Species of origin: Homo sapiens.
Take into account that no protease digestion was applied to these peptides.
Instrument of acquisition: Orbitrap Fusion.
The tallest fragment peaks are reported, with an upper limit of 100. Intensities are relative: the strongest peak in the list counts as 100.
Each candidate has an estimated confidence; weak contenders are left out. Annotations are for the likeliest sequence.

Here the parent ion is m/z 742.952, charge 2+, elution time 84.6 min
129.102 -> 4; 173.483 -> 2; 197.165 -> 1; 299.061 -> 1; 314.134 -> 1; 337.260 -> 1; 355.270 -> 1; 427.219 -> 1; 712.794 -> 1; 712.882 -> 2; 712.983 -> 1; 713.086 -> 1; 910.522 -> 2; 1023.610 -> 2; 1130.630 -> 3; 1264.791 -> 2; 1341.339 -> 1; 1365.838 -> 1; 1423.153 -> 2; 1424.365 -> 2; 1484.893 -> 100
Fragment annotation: {"b3-H2O": 337.26, "b3": 355.27, "b9": 1023.61, "y10": 1130.63, "b11": 1264.79, "b12": 1365.84, "prec": 1484.89}
Best match: KLLPDTILEKLTT (0.90)
Elemental formula: C68H121N15O21; Explained intensity: 83%; Bond coverage: 4 of 12; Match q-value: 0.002; Source protein: U3 small nucleolar RNA-associated protein NOL7 (NOL7, Q9UMY1); Taxon: Homo sapiens; Precursor neutral mass: 1483.889 Da